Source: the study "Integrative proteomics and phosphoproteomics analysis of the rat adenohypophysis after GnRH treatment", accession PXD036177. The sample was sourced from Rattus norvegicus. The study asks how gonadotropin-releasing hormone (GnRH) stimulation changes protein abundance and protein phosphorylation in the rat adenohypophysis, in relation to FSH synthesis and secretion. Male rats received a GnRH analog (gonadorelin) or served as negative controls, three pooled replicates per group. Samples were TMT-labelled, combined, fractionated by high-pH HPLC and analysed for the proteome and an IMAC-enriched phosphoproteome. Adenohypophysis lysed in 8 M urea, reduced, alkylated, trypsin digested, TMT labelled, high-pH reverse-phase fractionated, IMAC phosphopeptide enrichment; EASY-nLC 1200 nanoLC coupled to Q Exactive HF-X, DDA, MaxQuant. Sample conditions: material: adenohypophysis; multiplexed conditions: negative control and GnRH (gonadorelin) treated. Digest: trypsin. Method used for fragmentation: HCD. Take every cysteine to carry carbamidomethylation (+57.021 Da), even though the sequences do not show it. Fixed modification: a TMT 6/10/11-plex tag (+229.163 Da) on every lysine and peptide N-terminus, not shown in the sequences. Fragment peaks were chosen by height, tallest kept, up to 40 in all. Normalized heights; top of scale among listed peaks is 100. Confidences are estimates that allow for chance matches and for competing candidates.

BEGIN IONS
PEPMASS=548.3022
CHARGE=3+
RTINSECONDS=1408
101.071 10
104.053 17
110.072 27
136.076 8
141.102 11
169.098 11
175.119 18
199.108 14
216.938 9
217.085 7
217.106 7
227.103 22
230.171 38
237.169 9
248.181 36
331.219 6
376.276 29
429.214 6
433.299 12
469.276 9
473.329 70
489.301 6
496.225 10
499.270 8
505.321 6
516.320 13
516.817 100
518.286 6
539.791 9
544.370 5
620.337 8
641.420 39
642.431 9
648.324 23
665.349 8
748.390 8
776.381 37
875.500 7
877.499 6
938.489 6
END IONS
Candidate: EASMQPEPAPK
Conf.: 0.99
Not ruled out: nothing close
Mods: only the fixed ones
Precursor error: +2.8 ppm
Share of listed intensity explained: 43%
Backbone bonds with an ion: 6 of 10
From protein: Inter-alpha-trypsin inhibitor heavy chain 5 (Itih5, M0RAR2)
Position in protein: 698-708
Protein's organism: Rattus norvegicus
Observed mass: 1641.885 Da
Order not shown by the fragments: E1-M4, P6-E7
Fragment assignments:
101.07 Q immonium
104.05 M immonium
230.17 intact tag
237.17 y2 2+
331.22 a1
376.28 y1
473.33 y2
499.27 b3-H2O
544.37 y3
641.42 y4
648.32 b4
748.39 a5
776.38 b5